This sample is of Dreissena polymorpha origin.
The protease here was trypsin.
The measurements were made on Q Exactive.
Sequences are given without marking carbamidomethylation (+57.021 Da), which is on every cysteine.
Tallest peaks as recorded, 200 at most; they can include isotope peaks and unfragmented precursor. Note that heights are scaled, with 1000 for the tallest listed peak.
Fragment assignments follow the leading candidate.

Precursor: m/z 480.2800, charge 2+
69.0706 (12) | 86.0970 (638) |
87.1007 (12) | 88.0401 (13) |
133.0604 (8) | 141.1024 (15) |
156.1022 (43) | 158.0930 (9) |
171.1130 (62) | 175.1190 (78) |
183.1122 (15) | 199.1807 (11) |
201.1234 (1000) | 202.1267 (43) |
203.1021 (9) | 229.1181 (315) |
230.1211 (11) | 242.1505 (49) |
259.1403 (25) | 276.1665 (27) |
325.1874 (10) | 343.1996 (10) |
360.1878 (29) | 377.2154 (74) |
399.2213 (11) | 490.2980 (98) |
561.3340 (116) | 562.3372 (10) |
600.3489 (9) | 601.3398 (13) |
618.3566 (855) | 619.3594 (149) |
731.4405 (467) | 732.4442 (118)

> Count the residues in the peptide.
Length: 9 residues.

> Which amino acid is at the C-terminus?
The residue is arginine (R).

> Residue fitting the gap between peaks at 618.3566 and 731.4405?
Subtraction gives 113.0839, which matches the residue mass of leucine or isoleucine (L/I) (113.0841).

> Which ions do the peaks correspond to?
immonium L/I at 86.0970 | immonium L/I isotope at 87.1007 | a1 at 88.0401 | y1-NH3 at 158.0930 | int. IG at 171.1130 | y1 at 175.1190 | a2 at 201.1234 | a2 isotope at 202.1267 | int. TT at 203.1021 | b2 at 229.1181 | b2 isotope at 230.1211 | int. IGA at 242.1505 | y2-NH3 at 259.1403 | y2 at 276.1665 | int. GALT at 343.1996 | y3-NH3 at 360.1878 | y3 at 377.2154 | b4 at 399.2213 | y4 at 490.2980 | y5 at 561.3340 | y5 isotope at 562.3372 | y6-H2O at 600.3489 | y6 at 618.3566 | y6 isotope at 619.3594 | y7 at 731.4405 | y7 isotope at 732.4442

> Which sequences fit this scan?
DIIGALTTR - 99%

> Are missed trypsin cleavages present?
Zero.

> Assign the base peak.
The m/z 201.1234 peak is a2, meaning the first 2 residues (DI), charge 1+, minus CO.

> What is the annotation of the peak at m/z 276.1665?
You are looking at y2 at m/z 276.1665, which corresponds to the last 2 residues (TR), charge 1+.